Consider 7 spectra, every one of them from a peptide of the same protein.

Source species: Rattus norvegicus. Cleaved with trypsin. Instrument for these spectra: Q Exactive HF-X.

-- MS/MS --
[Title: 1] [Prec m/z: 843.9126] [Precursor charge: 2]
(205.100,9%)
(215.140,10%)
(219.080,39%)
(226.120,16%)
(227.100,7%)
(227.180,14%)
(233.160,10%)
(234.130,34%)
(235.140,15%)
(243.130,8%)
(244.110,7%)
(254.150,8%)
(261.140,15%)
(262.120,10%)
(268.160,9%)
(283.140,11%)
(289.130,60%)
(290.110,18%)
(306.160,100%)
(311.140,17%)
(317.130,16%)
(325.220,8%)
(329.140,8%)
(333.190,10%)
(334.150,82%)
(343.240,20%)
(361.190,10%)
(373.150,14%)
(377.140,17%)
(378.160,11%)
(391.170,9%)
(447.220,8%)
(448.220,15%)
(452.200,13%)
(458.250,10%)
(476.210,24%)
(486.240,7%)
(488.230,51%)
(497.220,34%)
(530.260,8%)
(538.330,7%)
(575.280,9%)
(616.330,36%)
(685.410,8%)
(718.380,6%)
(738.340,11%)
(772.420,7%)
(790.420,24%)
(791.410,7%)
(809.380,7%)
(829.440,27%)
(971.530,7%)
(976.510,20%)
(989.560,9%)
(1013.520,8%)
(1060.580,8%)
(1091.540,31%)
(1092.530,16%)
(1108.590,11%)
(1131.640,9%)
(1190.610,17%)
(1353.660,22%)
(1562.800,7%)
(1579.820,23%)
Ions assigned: 488.230 is y5+ | 616.330 is y6+ | 772.420 is y8+ | 829.440 is y9+ | 976.510 is y10+ | 1091.540 is y11+ | 1190.610 is y12+ | 1353.660 is y13+ | 334.150 is b2+ | 497.220 is b3+ | 306.160 is a2+ | 254.150 is int. PVG | 262.120 is int. FGG | 361.190 is int. FGGV
Call: WFYVDFGGVKPVGSE - 99%

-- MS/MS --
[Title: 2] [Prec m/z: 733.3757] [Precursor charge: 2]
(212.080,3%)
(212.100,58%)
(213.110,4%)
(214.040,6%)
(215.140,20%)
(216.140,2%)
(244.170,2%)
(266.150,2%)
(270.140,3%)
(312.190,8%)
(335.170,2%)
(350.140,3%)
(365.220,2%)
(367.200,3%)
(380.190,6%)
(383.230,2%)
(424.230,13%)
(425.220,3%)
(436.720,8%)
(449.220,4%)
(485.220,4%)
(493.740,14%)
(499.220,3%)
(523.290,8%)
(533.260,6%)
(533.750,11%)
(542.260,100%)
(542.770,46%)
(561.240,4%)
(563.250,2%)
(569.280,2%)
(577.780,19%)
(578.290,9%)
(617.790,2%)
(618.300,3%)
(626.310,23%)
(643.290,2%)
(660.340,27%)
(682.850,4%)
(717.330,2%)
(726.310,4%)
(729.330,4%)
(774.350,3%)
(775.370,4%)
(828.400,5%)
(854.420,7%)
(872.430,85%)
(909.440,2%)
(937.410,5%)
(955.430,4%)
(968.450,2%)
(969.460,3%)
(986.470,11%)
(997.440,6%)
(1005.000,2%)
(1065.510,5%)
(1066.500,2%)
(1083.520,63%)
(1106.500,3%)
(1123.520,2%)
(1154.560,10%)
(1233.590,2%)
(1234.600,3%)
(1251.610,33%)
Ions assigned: 367.200 is y3+ | 523.290 is y5+ | 660.340 is y6+ | 775.370 is y7+ | 872.430 is y8+ | 436.720 is y8++ | 986.470 is y9+ | 493.740 is y9++ | 1083.520 is y10+ | 542.260 is y10++ | 1154.560 is y11+ | 577.780 is y11++ | 1251.610 is y12+ | 626.310 is y12++ | 682.850 is y13++ | 215.140 is b2+ | 312.190 is b3+ | 383.230 is b4+ | 854.420 is y8-H2O+ | 968.450 is y9-H2O+ | 969.460 is y9-NH3+ | 485.220 is y9-NH3++ | 1065.510 is y10-H2O+ | 1066.500 is y10-NH3+ | 533.260 is y10-H2O++ | 533.750 is y10-NH3++ | 569.280 is y11-NH3++ | 1233.590 is y12-H2O+ | 1234.600 is y12-NH3+ | 617.790 is y12-NH3++ | 365.220 is b4-H2O+ | 266.150 is int. PAP | 380.190 is int. PAPN | 561.240 is int. PNPDH
Call: TLPAPNPDHVGGYK - 99%

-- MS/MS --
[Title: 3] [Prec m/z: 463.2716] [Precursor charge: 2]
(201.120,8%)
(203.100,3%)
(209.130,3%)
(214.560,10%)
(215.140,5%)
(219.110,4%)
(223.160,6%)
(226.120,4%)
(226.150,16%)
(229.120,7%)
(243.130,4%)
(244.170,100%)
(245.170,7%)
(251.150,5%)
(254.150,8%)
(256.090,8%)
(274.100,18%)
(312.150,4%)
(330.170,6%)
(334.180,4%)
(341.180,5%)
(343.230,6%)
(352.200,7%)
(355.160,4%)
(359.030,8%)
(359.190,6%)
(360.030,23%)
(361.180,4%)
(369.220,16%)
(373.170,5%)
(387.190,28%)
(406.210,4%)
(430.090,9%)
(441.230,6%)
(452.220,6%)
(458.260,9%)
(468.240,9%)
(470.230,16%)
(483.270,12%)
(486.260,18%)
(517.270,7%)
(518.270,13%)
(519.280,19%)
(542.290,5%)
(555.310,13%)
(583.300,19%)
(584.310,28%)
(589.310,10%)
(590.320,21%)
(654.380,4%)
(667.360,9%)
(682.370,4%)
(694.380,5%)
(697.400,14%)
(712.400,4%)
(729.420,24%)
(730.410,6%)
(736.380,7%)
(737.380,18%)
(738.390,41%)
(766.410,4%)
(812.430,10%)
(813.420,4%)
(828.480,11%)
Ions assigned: 244.170 is y2+ | 343.230 is y3+ | 729.420 is y7+ | 828.480 is y8+ | 254.150 is b3+ | 341.180 is b4+ | 470.230 is b5+ | 583.300 is b6+ | 682.370 is b7+ | 654.380 is y6-H2O+ | 712.400 is y7-NH3+ | 452.220 is b5-H2O+ | 555.310 is a6+ | 256.090 is int. GSE-H2O | 274.100 is int. GSE | 373.170 is int. VGSE
Call: PVGSELVPK - 99%

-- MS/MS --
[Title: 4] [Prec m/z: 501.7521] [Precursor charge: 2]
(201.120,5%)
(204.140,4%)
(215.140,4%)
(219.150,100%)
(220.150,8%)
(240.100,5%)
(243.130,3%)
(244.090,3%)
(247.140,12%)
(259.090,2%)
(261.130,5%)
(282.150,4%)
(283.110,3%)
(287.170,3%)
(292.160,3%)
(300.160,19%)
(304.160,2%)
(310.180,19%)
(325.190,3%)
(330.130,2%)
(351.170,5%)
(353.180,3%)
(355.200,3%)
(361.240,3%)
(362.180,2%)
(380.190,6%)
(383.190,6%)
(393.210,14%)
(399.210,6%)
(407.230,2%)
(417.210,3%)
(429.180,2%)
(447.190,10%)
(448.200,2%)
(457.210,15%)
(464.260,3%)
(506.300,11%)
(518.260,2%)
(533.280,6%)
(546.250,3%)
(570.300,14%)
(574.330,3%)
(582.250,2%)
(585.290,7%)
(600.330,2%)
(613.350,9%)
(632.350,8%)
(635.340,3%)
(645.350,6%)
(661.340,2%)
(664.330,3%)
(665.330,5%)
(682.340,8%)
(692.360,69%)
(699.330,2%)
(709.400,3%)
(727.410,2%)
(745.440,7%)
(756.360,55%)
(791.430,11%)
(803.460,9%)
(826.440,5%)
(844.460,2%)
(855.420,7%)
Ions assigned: 310.180 is y2+ | 457.210 is y3+ | 570.300 is y4+ | 699.330 is y5+ | 756.360 is y6+ | 855.420 is y7+ | 247.140 is b2+ | 304.160 is b3+ | 393.210 is y3-CH4SO+ | 635.340 is y5-CH4SO+ | 692.360 is y6-CH4SO+ | 791.430 is y7-CH4SO+ | 219.150 is a2+ | 243.130 is int. EL | 447.190 is int. GELM[Oxidation]
Call: FVGELM[Oxidation]YK - 99%

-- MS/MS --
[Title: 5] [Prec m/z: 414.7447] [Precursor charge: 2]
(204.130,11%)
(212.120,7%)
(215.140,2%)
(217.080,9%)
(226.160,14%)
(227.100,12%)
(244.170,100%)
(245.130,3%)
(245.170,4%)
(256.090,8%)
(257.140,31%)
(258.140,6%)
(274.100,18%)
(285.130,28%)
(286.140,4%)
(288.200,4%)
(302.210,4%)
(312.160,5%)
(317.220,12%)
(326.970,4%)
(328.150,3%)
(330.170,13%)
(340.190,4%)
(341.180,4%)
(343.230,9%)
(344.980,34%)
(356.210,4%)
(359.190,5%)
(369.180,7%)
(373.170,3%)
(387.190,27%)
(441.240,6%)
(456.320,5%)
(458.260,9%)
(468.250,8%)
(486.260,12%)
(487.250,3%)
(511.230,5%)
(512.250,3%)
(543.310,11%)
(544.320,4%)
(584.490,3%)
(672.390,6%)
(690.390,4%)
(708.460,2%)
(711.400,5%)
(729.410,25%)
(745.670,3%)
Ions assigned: 244.170 is y2+ | 343.230 is y3+ | 456.320 is y4+ | 672.390 is y6+ | 729.410 is y7+ | 373.170 is b4+ | 486.260 is b5+ | 711.400 is y7-H2O+ | 356.210 is y7-H2O++ | 468.250 is b5-H2O+ | 458.260 is a5+ | 256.090 is int. GSE-H2O | 274.100 is int. GSE
Call: VGSELVPK - 98%

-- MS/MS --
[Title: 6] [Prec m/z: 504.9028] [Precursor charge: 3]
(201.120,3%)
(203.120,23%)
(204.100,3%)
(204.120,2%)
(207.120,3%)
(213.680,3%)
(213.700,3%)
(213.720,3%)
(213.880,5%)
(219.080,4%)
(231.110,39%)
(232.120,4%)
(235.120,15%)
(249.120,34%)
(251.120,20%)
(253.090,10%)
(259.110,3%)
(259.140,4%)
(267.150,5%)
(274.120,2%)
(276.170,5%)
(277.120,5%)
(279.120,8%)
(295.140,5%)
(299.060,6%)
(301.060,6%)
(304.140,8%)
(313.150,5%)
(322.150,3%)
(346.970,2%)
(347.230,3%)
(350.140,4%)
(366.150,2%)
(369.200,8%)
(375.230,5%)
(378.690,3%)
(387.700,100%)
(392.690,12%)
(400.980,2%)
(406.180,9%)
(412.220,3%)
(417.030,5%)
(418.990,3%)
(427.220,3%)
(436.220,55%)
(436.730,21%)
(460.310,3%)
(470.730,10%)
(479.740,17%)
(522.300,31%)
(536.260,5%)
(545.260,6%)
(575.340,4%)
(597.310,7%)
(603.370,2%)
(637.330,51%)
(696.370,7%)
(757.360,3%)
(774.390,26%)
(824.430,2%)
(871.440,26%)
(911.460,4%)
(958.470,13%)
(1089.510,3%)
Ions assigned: 276.170 is y2+ | 375.230 is y3+ | 522.300 is y4+ | 637.330 is y5+ | 774.390 is y6+ | 387.700 is y6++ | 871.440 is y7+ | 436.220 is y7++ | 958.470 is y8+ | 479.740 is y8++ | 1089.510 is y9+ | 545.260 is y9++ | 277.120 is b2+ | 259.140 is y2-NH3+ | 757.360 is y6-NH3+ | 378.690 is y6-H2O++ | 427.220 is y7-H2O++ | 470.730 is y8-H2O++ | 536.260 is y9-H2O++ | 259.110 is b2-H2O+ | 406.180 is b3-H2O+ | 249.120 is a2+ | 219.080 is int. MS | 235.120 is int. PH | 304.140 is int. SPH-H2O | 322.150 is int. SPH | 366.150 is int. FMS
Call: EFFMSPHDFVTR - 99%

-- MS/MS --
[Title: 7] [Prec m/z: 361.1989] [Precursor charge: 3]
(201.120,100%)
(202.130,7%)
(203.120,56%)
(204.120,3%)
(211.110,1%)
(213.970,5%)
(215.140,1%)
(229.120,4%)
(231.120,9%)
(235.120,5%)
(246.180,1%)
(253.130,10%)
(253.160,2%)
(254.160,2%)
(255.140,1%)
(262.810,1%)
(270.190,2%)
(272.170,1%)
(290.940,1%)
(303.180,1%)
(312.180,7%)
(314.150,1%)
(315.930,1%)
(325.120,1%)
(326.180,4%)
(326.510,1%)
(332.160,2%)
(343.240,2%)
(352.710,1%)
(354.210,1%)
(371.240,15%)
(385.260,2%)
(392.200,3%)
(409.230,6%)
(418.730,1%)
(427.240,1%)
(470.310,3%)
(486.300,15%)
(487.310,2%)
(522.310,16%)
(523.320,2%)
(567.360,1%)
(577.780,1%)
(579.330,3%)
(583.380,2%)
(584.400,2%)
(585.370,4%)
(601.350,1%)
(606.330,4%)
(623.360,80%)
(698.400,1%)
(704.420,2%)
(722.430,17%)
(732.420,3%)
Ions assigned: 253.130 is y2+ | 409.230 is y3+ | 522.310 is y4+ | 623.360 is y5+ | 312.180 is y5++ | 722.430 is y6+ | 427.240 is y7++ | 229.120 is b2+ | 235.120 is y2-H2O+ | 392.200 is y3-NH3+ | 606.330 is y5-NH3+ | 303.180 is y5-H2O++ | 704.420 is y6-H2O+ | 352.710 is y6-H2O++ | 418.730 is y7-NH3++ | 211.110 is b2-H2O+ | 201.120 is a2+ | 332.160 is a3+ | 215.140 is int. TI | 254.160 is int. RP | 270.190 is int. IR | 371.240 is int. TIR | 470.310 is int. VTIR
Call: DIMVTIRPH - 99%

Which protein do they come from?
Electrogenic aspartate/glutamate antiporter SLC25A13, mitochondrial (Slc25a13, F1LZW6).

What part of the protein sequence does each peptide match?
EFFMSPHDFVTR (32-43), DIMVTIRPH (185-193), FVGELMYK (366-373), WFYVDFGGVKPVGSE (607-621), PVGSELVPK (617-625), VGSELVPK (618-625), TLPAPNPDHVGGYK (629-642).

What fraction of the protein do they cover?
Coverage by residue: 62 of 676 (9%).